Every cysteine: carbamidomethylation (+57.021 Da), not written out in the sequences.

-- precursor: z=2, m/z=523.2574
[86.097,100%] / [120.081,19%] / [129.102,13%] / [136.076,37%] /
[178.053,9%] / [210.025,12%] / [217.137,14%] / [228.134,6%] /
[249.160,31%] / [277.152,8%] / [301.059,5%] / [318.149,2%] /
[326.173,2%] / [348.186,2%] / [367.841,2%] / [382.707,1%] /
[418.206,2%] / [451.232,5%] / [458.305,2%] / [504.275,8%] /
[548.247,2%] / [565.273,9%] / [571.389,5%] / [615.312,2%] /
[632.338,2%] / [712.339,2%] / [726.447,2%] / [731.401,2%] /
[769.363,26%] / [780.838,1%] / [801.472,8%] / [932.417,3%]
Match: LYGFFEGGR
Certainty: 0.99
Modified residues: none | Formula: C50H68N12O13 | Calculated mass: 1044.5029 Da | Error: -2.5 ppm | Bonds covered: 5 of 8 | Source protein: Choline kinase B2 (ckb-2, P46559) | Precursor neutral mass: 1044.500 Da
Peak labels: 418.206 is y4 | 565.273 is y5 | 712.339 is y6 | 769.363 is y7 | 932.417 is y8 | 277.152 is b2 | 548.247 is y5-NH3 | 249.160 is a2 | 86.097 is Imm-L/I | 120.081 is Imm-F | 136.076 is Imm-Y
Looks chimeric with: VKNLASLIVQGVSNK (3+, m/z 523.98): 348.186 is y3 | 504.275 is y5 | 632.338 is y6 | 726.447 is b7 | 731.401 is y7

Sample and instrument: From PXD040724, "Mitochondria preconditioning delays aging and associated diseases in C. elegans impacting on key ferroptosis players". Species sampled: Caenorhabditis elegans. Sample conditions: material: whole worms; extract: tryptic digest of worm lysate. The proteins had been digested by trypsin. Measured on Q Exactive.